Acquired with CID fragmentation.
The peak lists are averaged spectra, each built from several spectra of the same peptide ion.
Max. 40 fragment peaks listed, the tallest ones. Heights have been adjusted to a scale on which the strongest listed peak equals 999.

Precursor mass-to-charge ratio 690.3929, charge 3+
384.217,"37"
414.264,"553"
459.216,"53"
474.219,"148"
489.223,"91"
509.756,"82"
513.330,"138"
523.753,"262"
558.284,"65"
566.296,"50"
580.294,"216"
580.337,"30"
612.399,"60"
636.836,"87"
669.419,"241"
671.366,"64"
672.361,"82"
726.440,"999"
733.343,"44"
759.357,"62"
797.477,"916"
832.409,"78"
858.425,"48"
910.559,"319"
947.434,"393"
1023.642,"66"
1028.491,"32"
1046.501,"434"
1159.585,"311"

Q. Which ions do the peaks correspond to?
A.
414.264  y(4)+
513.330  y(5)+ +V
612.399  y(6)+ +V
669.419  y(7)+ +G
726.440  y(8)+ +G
797.477  y(9)+ +A
910.559  y(10)+ +I
1023.642  y(11)+ +L
489.223  b(5)+
733.343  b(7)+ +PF
832.409  b(8)+ +V
947.434  b(9)+ +D
474.219  b(9)++
1046.501  b(10)+ +V
523.753  b(10)++
1159.585  b(11)+ +L
580.294  b(11)++
636.836  b(12)++ +I
1028.491  b(10)-H2O+
459.216  internal-PFVD
558.284  internal-PFVDV
671.366  internal-PFVDVL

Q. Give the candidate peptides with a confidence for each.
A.
  TSDGKPFVDVLIAGGVVPGIK (confidence 0.99)

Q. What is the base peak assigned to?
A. The ion y(8)+ gives the peak at m/z 726.440; it corresponds to the last 8 residues (GGVVPGIK), charge 1+.

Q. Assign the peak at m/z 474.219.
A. You are looking at b(9)++ at m/z 474.219, which corresponds to the first 9 residues (TSDGKPFVD), charge 2+.

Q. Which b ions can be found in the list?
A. b5, b7, b8, b9, b10, b11 and b12.